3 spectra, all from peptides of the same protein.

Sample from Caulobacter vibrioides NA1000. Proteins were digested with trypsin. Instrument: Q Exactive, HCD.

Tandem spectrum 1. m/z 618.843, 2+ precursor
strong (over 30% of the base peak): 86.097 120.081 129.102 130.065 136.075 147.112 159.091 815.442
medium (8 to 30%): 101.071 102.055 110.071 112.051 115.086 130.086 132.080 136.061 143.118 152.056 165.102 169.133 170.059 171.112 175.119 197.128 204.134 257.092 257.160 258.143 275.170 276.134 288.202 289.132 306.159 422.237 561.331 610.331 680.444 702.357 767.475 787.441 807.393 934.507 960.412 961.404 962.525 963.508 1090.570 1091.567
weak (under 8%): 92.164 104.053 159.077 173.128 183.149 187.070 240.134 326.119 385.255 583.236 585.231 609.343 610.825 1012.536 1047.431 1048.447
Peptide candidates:
#1 DRVLSMIFQK - confident
Interpreted peaks: 120.081 (imm. F), 86.097 (imm. L/I), 129.102 (y1-H2O), 147.112 (y1), 815.442 (b7), 130.086 (y1-NH3), 258.143 (y2-NH3), 702.357 (b6), 561.331 (y9++), 101.071 (imm. Q), 787.441 (a7), 422.237 (y3), 257.160 (y2-H2O), 610.331 (p-NH3++), 1091.567 (b9 isotope), 1090.570 (b9), 275.170 (y2), 104.053 (imm. M)
Another precursor seems to contribute: IEDHLAQIYSPVVPLR, 3+, precursor 617.34. Ions: 175.119 (y1), 288.202 (y2), 385.255 (y3), 680.444 (y6), 767.475 (y7), 807.393 (b7)

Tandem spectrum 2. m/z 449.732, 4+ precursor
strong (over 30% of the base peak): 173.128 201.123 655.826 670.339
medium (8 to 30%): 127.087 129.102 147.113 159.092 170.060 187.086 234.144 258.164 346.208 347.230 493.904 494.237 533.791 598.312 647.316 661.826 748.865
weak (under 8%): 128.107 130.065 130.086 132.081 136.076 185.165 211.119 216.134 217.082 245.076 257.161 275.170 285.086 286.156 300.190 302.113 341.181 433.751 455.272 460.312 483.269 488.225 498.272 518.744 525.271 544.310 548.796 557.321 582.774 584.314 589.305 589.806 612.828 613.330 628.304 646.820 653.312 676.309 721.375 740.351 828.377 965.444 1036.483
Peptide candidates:
#1 SLVWDEAENRIHAQK - confident
Interpreted peaks: 173.128 (a2), 655.826 (y11++), 201.123 (b2), 748.865 (y12++), 159.092 (imm. W), 533.791 (y9++), 598.312 (y10++), 129.102 (y1-H2O), 147.113 (y1), 346.208 (y3), 647.316 (y11-NH3++), 130.086 (y1-NH3), 433.751 (y7++), 498.272 (y8++), 286.156 (VW internal), 589.806 (y10-H2O++ isotope), 589.305 (y10-H2O++), 275.170 (y2), 646.820 (y11-H2O++), 217.082 (DE-CO internal), 257.161 (y2-H2O), 302.113 (WD internal), 740.351 (y12-NH3++), 245.076 (DE internal), 483.269 (y4), 300.190 (b3)
Another precursor seems to contribute: ARLNEQIRDAGDILSK, 4+, precursor 450.50. Ions: 234.144 (y2), 347.230 (y3), 455.272 (b4), 460.312 (y4), 584.314 (b5)

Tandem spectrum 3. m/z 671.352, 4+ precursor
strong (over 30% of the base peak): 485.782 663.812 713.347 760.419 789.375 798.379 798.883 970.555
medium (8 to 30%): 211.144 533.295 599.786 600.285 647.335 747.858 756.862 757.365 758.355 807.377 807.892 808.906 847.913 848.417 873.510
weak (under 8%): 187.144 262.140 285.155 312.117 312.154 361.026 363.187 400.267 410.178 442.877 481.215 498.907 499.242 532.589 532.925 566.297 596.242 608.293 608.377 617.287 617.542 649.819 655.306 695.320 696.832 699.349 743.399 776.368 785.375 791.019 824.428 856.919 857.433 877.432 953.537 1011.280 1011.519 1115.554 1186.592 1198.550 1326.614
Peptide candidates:
#1 ANSHADVERFAQVSTVPIINGLTDK - confident
Interpreted peaks: 970.555 (y9), 663.812 (b12++), 485.782 (y9++), 760.419 (y7), 798.883 (b15-H2O++ isotope), 713.347 (b13++), 798.379 (b15-H2O++), 747.858 (b14-H2O++), 647.335 (y6), 211.144 (PI internal), 873.510 (y8), 757.365 (b14++ isotope), 756.862 (b14++), 848.417 (b16-H2O++ isotope), 533.295 (y5), 847.913 (b16-H2O++), 600.285 (b11++ isotope), 599.786 (b11++), 743.399 (y7-NH3), 363.187 (y3), 856.919 (b16++), 410.178 (b4), 1198.550 (b11), 953.537 (y9-NH3), 285.155 (ING internal), 442.877 (b12+++), 481.215 (b5), 262.140 (y2), 1326.614 (b12), 596.242 (b6), 608.377 (PIINGL internal)

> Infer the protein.
Ornithine carbamoyltransferase (argF, Q9A653).

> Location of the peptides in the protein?
DRVLSMIFQK (48-57), ANSHADVERFAQVSTVPIINGLTDK (111-135), SLVWDEAENRIHAQK (286-300).

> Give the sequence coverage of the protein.
The covered part amounts to 50 of 311 residues (16%).